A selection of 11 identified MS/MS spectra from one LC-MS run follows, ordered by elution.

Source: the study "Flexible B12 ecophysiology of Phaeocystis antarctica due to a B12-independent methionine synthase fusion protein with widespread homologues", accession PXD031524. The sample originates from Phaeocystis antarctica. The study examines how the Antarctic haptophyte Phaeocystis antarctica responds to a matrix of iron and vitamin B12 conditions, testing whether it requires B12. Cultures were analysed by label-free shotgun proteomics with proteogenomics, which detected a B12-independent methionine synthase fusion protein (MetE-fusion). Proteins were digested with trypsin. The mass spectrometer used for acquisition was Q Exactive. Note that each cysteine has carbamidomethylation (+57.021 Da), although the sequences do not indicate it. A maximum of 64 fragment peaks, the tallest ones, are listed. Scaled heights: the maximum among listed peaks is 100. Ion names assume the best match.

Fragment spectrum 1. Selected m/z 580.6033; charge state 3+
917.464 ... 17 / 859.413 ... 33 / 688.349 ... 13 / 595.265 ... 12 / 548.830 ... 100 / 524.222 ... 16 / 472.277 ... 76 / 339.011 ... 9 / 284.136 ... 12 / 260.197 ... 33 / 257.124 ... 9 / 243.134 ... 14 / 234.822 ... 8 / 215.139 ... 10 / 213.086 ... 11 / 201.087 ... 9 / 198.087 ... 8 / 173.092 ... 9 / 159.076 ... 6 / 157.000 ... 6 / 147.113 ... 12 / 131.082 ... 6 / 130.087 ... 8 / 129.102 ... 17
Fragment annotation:
| m/z | ion |
|---|---|
| 147.113 | y1+ |
| 260.197 | y2+ |
| 472.277 | y4+ |
| 688.349 | y6+ |
| 859.413 | y8+ |
| 524.222 | b5+ |
| 595.265 | b6+ |
| 129.102 | y1-H2O+ |
| 130.087 | y1-NH3+ |
| 131.082 | SA-CO internal |
| 159.076 | SA internal |
| 213.086 | DP internal |
| 257.124 | NAA internal |
Peptide matches:
1) SNHNAAQSAGNTDPDLK, 90%
Measured neutral mass: 1738.788 Da

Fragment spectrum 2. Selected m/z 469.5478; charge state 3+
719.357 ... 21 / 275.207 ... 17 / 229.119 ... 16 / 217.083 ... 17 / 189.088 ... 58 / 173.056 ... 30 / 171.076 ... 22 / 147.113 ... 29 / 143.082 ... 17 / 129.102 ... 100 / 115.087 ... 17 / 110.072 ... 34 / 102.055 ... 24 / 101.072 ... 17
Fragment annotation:
| m/z | ion |
|---|---|
| 147.113 | y1+ |
| 275.207 | y2+ |
| 719.357 | y6+ |
| 217.083 | b2+ |
| 129.102 | y1-H2O+ |
| 189.088 | a2+ |
| 102.055 | immonium E |
Peptide matches:
1) TDGDGEIDEAEKK, 90%
From protein: Zinc transporter (PANT1444_LOCUS8299, A0A7S0HIH8) | Measured neutral mass: 1405.622 Da

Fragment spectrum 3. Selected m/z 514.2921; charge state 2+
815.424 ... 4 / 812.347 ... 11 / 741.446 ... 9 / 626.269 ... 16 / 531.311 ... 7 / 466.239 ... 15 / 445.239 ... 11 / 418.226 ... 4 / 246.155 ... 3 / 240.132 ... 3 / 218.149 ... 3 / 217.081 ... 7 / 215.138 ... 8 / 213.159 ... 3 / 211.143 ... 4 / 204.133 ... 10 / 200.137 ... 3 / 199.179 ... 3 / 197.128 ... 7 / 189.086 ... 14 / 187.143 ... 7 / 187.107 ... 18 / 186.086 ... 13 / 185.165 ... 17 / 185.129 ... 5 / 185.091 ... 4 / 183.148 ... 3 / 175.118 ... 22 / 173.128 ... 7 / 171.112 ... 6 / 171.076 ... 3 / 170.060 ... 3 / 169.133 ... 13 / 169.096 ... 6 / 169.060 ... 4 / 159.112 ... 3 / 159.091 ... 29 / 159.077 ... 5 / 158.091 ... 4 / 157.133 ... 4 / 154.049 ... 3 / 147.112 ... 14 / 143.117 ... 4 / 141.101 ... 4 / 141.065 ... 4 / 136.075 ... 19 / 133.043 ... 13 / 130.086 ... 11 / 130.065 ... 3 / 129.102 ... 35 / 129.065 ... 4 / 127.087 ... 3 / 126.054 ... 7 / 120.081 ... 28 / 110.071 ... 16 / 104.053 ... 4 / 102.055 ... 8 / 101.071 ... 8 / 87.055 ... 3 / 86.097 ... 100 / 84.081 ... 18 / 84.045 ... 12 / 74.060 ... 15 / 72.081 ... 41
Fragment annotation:
| m/z | ion |
|---|---|
| 147.112 | y1+ |
| 204.133 | y2+ |
| 418.226 | y4+ |
| 531.311 | y5+ |
| 741.446 | y7+ |
| 186.086 | b2+ |
| 129.102 | y1-H2O+ |
| 130.086 | y1-NH3+ |
| 187.107 | y2-NH3+ |
| 169.060 | b2-NH3+ |
| 158.091 | a2+ |
| 72.081 | immonium V |
| 74.060 | immonium T |
| 84.081 | immonium K-NH3 |
| 86.097 | immonium L/I |
| 87.055 | immonium N |
Peptide matches:
1) ANTPILVDGK, 99%
From protein: Glucose-6-phosphate isomerase (PANT1444_LOCUS5471, A0A7S0ECF0) | Measured neutral mass: 1026.570 Da

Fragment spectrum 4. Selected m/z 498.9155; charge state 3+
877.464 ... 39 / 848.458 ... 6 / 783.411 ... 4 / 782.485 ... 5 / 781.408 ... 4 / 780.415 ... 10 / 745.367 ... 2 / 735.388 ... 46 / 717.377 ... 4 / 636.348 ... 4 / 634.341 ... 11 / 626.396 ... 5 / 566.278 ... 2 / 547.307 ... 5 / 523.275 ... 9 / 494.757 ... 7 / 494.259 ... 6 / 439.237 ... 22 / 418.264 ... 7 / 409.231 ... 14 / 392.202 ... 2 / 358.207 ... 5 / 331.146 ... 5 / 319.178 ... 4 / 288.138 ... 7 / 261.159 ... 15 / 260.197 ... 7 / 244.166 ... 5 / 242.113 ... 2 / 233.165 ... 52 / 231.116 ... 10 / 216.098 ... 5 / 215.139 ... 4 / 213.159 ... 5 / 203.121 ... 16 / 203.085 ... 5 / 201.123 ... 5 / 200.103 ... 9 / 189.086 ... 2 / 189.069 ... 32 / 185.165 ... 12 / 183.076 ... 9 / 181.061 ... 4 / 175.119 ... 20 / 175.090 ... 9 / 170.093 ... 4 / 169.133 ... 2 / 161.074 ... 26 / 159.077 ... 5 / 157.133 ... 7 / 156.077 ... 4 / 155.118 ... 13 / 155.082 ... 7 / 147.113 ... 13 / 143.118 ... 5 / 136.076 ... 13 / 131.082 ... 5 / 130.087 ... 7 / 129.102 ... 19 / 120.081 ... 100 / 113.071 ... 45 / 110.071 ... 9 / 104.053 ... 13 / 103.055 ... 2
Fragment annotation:
| m/z | ion |
|---|---|
| 175.119 | y1+ |
| 409.231 | y3+ |
| 523.275 | y4+ |
| 780.415 | y7+ |
| 877.464 | y8+ |
| 439.237 | y8++ |
| 189.069 | b2+ |
| 288.138 | b3+ |
| 392.202 | y3-NH3+ |
| 494.259 | y9-H2O++ |
| 494.757 | y9-NH3++ |
| 161.074 | a2+ |
| 242.113 | PGS internal |
| 331.146 | MAQ internal |
| 104.053 | immonium M |
| 110.071 | immonium H |
Peptide matches:
1) GMVMAQPGSINPHR, 99%
From protein: Elongation factor Tu (tufA, G9FI86) | Measured neutral mass: 1493.725 Da
Likely interfering peptide: FLTSEGTLK, charge 2, m/z 498.27; its peaks: y1+ 147.113, y2+ 260.197, b2+ 261.159, y4+ 418.264, y5+ 547.307, y6+ 634.341, y7+ 735.388

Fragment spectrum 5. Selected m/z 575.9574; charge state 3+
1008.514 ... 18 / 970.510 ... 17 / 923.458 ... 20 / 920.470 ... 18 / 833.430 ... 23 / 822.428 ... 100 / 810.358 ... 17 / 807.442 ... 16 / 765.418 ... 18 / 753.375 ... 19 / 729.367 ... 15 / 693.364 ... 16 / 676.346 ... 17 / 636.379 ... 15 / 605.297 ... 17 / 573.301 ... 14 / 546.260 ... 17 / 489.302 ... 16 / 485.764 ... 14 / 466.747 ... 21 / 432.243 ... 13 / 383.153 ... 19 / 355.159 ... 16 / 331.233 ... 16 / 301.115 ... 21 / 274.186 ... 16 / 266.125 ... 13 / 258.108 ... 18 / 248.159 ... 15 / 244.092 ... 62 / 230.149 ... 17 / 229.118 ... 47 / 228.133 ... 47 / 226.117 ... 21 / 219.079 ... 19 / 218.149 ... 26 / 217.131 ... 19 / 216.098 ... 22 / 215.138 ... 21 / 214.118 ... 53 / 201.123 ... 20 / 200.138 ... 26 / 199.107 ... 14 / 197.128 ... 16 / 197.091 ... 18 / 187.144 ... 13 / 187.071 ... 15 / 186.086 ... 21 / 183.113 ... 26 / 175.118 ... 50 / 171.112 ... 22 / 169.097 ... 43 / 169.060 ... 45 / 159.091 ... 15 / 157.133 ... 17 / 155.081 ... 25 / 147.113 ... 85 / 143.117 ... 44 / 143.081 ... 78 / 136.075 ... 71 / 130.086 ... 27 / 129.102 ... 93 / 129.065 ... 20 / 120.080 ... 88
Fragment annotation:
| m/z | ion |
|---|---|
| 147.113 | y1+ |
| 729.367 | y6+ |
| 970.510 | y9+ |
| 485.764 | y9++ |
| 214.118 | b2+ |
| 129.102 | y1-H2O+ |
| 130.086 | y1-NH3+ |
| 230.149 | y2-CH4SO+ |
| 605.297 | y11-H2O++ |
| 197.091 | b2-NH3+ |
| 383.153 | b4-NH3+ |
| 810.358 | b8-NH3+ |
Peptide matches:
1) VNEGVQEAAVHNALM[+15.9949]K, 90%
From protein: Clathrin heavy chain (PANT1444_LOCUS15705, A0A7S0HVD5) | Measured neutral mass: 1724.850 Da

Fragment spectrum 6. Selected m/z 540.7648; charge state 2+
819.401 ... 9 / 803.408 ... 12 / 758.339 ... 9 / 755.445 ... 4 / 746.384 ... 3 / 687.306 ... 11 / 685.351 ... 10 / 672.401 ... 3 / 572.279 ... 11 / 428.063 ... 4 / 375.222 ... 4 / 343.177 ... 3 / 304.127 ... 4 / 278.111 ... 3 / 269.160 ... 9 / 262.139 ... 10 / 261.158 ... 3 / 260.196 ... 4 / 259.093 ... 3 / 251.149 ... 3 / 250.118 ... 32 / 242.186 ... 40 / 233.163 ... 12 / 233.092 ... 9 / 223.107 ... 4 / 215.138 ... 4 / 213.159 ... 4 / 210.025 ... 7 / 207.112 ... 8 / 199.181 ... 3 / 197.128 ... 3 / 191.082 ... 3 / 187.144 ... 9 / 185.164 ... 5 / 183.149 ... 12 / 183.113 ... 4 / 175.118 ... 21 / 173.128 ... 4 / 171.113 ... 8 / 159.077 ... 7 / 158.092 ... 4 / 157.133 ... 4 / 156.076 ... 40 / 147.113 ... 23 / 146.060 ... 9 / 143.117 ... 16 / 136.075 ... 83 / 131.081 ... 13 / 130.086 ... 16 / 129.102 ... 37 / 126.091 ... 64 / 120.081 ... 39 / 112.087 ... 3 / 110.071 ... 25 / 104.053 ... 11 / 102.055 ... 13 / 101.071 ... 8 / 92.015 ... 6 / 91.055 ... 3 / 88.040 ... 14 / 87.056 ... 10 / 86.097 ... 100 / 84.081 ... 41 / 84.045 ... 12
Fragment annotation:
| m/z | ion |
|---|---|
| 147.113 | y1+ |
| 262.139 | y2+ |
| 375.222 | y3+ |
| 746.384 | y6+ |
| 803.408 | y7+ |
| 278.111 | b2+ |
| 819.401 | b7+ |
| 129.102 | y1-H2O+ |
| 130.086 | y1-NH3+ |
| 87.056 | a1+ |
| 250.118 | a2+ |
| 84.045 | immonium E-H2O |
| 84.081 | immonium K-NH3 |
| 86.097 | immonium L/I |
| 88.040 | immonium D |
| 102.055 | immonium E |
| 136.075 | immonium Y |
Peptide matches:
1) NYGIEEIDK, 99%
From protein: E1 ubiquitin-activating enzyme (PANT1444_LOCUS20518, A0A7S0I4P3) | Measured neutral mass: 1079.515 Da

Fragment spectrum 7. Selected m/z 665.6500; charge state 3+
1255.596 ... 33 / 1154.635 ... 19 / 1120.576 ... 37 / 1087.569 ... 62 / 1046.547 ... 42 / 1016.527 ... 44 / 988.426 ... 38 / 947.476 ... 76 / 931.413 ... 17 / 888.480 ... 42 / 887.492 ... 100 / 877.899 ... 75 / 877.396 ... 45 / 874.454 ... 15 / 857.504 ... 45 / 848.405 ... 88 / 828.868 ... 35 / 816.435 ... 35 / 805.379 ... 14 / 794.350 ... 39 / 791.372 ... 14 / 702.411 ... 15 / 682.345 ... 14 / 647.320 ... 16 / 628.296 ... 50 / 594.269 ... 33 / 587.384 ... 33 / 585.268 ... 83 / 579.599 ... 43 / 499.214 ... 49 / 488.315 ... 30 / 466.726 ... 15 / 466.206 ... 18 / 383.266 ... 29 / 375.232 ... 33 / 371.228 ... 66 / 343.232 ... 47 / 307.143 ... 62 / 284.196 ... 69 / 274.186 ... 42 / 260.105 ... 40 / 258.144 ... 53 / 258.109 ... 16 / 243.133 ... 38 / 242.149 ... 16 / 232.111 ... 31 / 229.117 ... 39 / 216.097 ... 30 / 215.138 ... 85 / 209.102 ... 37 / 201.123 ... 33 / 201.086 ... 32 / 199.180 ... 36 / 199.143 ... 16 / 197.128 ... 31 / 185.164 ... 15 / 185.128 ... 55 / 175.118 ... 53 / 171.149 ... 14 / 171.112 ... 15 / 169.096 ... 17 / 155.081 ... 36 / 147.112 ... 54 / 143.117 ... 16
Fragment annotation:
| m/z | ion |
|---|---|
| 147.112 | y1+ |
| 307.143 | y2+ |
| 594.269 | y4+ |
| 794.350 | y6+ |
| 931.413 | y7+ |
| 466.206 | y7++ |
| 988.426 | y8+ |
| 1255.596 | y11+ |
| 628.296 | y11++ |
| 828.868 | y15++ |
| 877.396 | y16++ |
| 585.268 | y16+++ |
| 242.149 | b3+ |
| 499.214 | PGTQD internal |
| 877.899 | y16++ isotope |
Peptide matches:
1) AGLPGTQDGPLGHAETWCK, 99%
From protein: fructose-bisphosphate aldolase (PANT1444_LOCUS10603, A0A7S0EM56) | Measured neutral mass: 1993.928 Da

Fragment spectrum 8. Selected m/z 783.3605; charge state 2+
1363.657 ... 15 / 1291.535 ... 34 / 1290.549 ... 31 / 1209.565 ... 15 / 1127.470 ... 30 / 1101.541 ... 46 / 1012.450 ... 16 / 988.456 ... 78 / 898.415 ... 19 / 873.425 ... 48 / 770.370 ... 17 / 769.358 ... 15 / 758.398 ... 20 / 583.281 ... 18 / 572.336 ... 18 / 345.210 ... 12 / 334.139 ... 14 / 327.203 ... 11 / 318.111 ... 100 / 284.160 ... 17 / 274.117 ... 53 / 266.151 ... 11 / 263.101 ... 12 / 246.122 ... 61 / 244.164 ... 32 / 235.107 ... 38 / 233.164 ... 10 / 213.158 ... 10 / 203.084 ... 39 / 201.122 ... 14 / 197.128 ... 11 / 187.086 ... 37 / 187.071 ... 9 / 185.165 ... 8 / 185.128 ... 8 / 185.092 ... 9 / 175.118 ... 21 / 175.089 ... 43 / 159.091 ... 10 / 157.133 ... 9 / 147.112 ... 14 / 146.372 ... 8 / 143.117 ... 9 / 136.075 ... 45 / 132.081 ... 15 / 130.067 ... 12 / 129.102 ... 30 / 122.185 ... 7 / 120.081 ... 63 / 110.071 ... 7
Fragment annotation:
| m/z | ion |
|---|---|
| 147.112 | y1+ |
| 244.164 | y2+ |
| 345.210 | y3+ |
| 572.336 | y5+ |
| 758.398 | y7+ |
| 873.425 | y8+ |
| 988.456 | y9+ |
| 1101.541 | y10+ |
| 203.084 | b2+ |
| 318.111 | b3+ |
| 129.102 | y1-H2O+ |
| 327.203 | y3-H2O+ |
| 175.089 | a2+ |
| 187.071 | AD internal |
| 235.107 | DF-CO internal |
| 263.101 | DF internal |
| 334.139 | ADF internal |
| 120.081 | immonium F |
Peptide matches:
1) MADFLDDGELNTPK, 99%
Measured neutral mass: 1564.706 Da

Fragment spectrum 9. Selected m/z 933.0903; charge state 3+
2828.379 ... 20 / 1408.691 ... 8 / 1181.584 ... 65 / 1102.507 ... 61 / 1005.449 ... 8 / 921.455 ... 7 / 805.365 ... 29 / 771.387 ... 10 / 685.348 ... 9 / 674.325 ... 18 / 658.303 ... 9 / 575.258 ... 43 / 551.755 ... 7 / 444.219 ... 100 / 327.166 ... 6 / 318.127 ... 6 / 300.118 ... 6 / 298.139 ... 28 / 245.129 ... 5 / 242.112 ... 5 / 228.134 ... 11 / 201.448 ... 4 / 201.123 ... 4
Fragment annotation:
| m/z | ion |
|---|---|
| 444.219 | y4+ |
| 674.325 | y6+ |
| 805.365 | y7+ |
| 1005.449 | y9+ |
| 1102.507 | y10+ |
| 551.755 | y10++ |
| 318.127 | b3+ |
| 575.258 | b6+ |
| 300.118 | b3-H2O+ |
| 658.303 | b7-H2O+ |
| 771.387 | b8-H2O+ |
| 201.123 | VT internal |
| 228.134 | VQ internal |
| 242.112 | GSP internal |
| 298.139 | PAE internal |
Peptide matches:
1) TTDVTGTIVQFTGDDGSPAEMVMPGDR, 90%
From protein: Elongation factor Tu (tufA, G9FI86) | Measured neutral mass: 2796.249 Da

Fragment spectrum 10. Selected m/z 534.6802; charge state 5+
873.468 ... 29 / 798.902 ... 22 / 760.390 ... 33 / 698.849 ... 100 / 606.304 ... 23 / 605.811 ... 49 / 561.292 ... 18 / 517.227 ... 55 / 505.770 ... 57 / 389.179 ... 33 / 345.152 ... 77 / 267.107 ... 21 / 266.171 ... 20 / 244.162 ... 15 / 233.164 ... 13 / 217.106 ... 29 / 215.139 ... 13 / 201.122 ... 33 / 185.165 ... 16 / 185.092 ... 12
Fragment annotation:
| m/z | ion |
|---|---|
| 266.171 | y4++ |
| 760.390 | y6+ |
| 873.468 | y7+ |
| 505.770 | y8++ |
| 605.811 | y10++ |
| 698.849 | y11++ |
| 798.902 | y13++ |
| 561.292 | y9-H2O++ |
| 201.122 | VT internal |
| 267.107 | EH internal |
Peptide matches:
1) ETNYGLKPAVTVWAEHLNDEVKR, 90%
From protein: Ribosomal protein L3 (PANT1444_LOCUS20510, A0A7S0NGC1) | Measured neutral mass: 2668.365 Da

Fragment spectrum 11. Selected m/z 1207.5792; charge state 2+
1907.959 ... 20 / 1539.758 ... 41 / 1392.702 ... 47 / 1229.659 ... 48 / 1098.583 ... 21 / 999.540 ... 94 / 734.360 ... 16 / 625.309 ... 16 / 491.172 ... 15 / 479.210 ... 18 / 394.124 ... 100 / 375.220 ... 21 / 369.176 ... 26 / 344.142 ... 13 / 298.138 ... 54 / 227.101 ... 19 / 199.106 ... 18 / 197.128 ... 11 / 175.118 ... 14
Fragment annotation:
| m/z | ion |
|---|---|
| 375.220 | y3+ |
| 999.540 | y9+ |
| 1098.583 | y10+ |
| 1229.659 | y11+ |
| 1392.702 | y12+ |
| 1539.758 | y13+ |
| 1907.959 | y17+ |
| 394.124 | b3+ |
| 199.106 | PE-CO internal |
| 227.101 | PE internal |
| 298.138 | PEA internal |
| 344.142 | DDL internal |
| 369.176 | PEAA internal |
Peptide matches:
1) YDDLPEAAFYMVGPIEEVVEK, 90%
From protein: ATP synthase subunit beta (PANT1444_LOCUS20575, A0A7S0I4T9) | Measured neutral mass: 2413.144 Da